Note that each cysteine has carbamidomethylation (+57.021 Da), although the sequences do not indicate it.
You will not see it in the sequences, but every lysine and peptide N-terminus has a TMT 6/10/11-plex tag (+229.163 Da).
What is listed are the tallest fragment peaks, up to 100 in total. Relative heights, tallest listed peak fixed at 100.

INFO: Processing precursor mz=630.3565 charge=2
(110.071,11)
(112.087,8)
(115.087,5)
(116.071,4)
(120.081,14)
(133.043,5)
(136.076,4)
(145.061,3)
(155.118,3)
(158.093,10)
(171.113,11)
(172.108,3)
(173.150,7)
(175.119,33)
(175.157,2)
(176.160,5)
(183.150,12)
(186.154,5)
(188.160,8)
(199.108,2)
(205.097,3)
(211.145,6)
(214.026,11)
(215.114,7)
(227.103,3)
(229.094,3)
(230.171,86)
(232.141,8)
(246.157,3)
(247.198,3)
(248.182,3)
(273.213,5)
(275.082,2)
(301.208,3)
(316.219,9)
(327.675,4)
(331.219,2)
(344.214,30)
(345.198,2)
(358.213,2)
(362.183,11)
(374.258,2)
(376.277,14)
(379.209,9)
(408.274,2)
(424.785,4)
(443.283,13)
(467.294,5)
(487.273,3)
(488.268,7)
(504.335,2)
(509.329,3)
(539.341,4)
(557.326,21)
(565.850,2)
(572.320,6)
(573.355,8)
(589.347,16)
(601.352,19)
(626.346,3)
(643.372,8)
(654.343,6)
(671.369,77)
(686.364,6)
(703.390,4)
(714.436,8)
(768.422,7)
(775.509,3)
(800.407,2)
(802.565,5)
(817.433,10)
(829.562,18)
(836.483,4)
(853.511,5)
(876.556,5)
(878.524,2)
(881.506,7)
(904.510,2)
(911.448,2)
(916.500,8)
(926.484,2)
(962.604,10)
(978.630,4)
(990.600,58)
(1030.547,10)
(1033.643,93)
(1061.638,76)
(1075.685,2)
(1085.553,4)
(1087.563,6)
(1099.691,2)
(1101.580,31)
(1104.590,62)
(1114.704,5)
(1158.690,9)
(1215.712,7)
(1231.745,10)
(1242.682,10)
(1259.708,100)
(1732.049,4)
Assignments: {"prec": 1259.708, "cleaved tag": 230.171, "b4": 671.369, "y1": 175.119, "b1": 344.214, "b3": 557.326, "y5": 589.347, "immonium F": 120.081, "b2": 443.283, "y3-NH3": 362.183, "y1-NH3": 158.093, "y7": 817.433, "a1": 316.219, "y3": 379.209, "a4": 643.372, "immonium R-NH3": 112.087, "y8": 916.500, "y2": 232.141, "b5": 768.422, "b6": 881.506, "y2-NH3": 215.114, "y5-NH3": 572.320, "b4-NH3": 654.343, "y6-NH3": 686.364, "a6": 853.511, "y6": 703.390, "y7-NH3": 800.407, "internal PIF": 358.213}
Matches: {"NVNNPIFGR": "99%"}
PTMs: only the fixed ones | Chemical formula: C53[13C]4H91N16[15N]O15 | Bond coverage: 8 of 8 | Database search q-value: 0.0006 | Protein: Calpain-6 (CAPN6, Q9Y6Q1) | Species: Homo sapiens | Measured neutral mass: 1258.698 Da

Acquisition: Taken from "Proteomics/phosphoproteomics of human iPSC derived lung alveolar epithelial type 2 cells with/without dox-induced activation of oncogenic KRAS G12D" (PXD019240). The analysed material came from Homo sapiens. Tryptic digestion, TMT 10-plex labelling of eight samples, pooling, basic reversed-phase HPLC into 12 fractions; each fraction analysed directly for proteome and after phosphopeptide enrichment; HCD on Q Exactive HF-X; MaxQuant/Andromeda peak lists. Sample details: strain: iPSC line with NKX2-1 GFP and SFTPC tdTomato reporters; material: iPSC-derived alveolar epithelial type 2 cells; genotype: doxycycline-inducible KRAS G12D in AAVS1; extract: whole proteome; tmt mix: doxycycline vs vehicle. Digestion enzyme: trypsin. Spectra from Q Exactive HF-X. Where isotope peaks gave a fragment's charge, it was converted to its singly charged m/z.